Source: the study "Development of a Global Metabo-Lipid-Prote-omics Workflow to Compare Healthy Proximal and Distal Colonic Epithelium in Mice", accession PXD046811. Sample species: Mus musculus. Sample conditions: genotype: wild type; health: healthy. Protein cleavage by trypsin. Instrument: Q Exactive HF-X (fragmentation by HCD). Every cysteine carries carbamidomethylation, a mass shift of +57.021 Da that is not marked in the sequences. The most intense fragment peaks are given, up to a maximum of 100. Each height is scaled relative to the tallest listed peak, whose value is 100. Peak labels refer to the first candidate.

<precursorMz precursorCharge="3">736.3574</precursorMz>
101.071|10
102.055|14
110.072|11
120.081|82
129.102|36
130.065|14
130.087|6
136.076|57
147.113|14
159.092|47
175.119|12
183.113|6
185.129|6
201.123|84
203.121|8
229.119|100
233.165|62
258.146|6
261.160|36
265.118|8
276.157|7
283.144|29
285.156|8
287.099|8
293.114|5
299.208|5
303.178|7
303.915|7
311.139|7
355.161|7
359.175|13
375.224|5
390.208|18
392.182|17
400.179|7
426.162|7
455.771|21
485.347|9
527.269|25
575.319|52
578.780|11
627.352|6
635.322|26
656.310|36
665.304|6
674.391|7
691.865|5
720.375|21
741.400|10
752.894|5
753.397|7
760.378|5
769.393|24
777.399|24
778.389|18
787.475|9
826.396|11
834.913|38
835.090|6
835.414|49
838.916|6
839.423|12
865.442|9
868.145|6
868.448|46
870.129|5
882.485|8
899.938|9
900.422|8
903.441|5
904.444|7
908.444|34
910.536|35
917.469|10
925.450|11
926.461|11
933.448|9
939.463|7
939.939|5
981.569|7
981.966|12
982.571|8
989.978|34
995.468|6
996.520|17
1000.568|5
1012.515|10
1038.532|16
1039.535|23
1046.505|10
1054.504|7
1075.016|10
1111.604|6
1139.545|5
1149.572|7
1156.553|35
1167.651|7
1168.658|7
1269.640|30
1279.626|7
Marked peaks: 101.07 [Imm-Q] | 102.06 [Imm-E] | 110.07 [Imm-H] | 120.08 [Imm-F] | 136.08 [Imm-Y] | 175.12 [y1] | 201.12 [a2] | 229.12 [b2] | 265.12 [internal EY-28] | 283.14 [internal YF-28] | 285.16 [internal NGI] | 287.10 [internal DNG] | 293.11 [internal EY] | 303.18 [y2] | 311.14 [internal YF] | 390.21 [y3] | 392.18 [b3] | 527.27 [y4] | 578.78 [y9^2+] | 635.32 [y10^2+] | 656.31 [y5] | 691.87 [y11^2+] | 720.38 [y12^2+] | 769.39 [y6] | 777.40 [y13^2+] | 826.40 [y14-17^2+] | 834.91 [y14^2+] | 835.41 [y14^2+ isotope] | 882.49 [y7] | 899.94 [y15-17^2+] | 900.42 [b15-18^2+] | 908.44 [y15^2+] | 989.98 [y16^2+] | 996.52 [y8] | 1054.50 [y17^2+] | 1156.55 [y9] | 1269.64 [y10]
First choice: VEYFDNGIICNLIEHSQR
Match probability: 99%
Modified residues: only the fixed ones
Calculated monoisotopic mass: 2206.0477 Da
Mass error: +1.2 ppm
Explained intensity: 54%
Bonds covered: 17 of 17
Protein match: Unconventional myosin-Ia (Myo1a, O88329)
Protein positions: 430-447
Organism: Mus musculus
Order taken from the database: none